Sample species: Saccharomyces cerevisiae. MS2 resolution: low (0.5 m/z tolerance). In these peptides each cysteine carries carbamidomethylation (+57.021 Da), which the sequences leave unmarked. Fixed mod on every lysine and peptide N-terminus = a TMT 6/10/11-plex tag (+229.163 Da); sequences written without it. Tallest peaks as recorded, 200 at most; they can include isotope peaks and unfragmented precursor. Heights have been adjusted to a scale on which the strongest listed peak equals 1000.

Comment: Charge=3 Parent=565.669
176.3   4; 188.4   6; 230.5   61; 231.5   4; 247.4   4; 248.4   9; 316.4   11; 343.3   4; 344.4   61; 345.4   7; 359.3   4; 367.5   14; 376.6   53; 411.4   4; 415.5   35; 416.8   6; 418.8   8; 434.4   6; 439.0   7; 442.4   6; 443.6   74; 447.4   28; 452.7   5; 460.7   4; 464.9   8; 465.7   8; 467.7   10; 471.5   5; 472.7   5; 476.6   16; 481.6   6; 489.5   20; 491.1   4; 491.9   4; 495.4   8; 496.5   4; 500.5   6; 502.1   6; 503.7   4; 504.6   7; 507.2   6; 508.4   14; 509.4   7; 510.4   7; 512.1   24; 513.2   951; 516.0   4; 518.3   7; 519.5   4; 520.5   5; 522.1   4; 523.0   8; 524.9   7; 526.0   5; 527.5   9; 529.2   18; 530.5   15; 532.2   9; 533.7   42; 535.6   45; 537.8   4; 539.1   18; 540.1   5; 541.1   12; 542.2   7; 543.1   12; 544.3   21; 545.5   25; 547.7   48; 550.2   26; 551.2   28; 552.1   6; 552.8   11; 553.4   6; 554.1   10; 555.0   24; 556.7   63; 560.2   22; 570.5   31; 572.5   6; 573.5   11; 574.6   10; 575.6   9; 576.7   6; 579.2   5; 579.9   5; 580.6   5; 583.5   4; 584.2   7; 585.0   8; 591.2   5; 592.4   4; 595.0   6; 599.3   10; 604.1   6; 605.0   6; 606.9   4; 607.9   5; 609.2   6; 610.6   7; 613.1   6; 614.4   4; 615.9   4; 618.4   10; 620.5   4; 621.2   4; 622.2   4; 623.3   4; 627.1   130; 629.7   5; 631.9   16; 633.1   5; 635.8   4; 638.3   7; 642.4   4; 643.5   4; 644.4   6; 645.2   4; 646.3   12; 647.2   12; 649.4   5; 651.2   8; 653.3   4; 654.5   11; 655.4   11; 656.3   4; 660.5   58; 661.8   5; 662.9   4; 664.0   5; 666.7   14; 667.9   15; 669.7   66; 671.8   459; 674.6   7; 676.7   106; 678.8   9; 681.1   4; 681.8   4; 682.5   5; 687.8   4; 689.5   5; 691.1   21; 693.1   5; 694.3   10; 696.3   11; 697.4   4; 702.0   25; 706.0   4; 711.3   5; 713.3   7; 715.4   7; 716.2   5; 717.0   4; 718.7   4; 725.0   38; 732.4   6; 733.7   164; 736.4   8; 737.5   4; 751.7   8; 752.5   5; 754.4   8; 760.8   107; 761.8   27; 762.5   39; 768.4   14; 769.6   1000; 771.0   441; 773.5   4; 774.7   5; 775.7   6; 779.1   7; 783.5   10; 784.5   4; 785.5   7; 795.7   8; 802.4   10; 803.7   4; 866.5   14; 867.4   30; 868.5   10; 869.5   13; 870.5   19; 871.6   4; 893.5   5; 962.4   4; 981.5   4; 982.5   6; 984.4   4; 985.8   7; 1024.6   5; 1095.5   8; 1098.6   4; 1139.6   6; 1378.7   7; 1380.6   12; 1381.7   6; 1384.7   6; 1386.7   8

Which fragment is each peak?
- y1, 376.6
- y2, 733.7
- y4^2+, 513.2
- y5^2+, 570.5
- y6^2+, 627.1
- y7^2+, 676.7
- b1, 344.4
- b2, 443.6
- b3, 556.7
- b4, 671.8
- a2, 415.5

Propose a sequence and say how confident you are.
NVIDMCKK
Reliability: 0.99

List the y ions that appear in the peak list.
y1, y2, y4, y5, y6 and y7.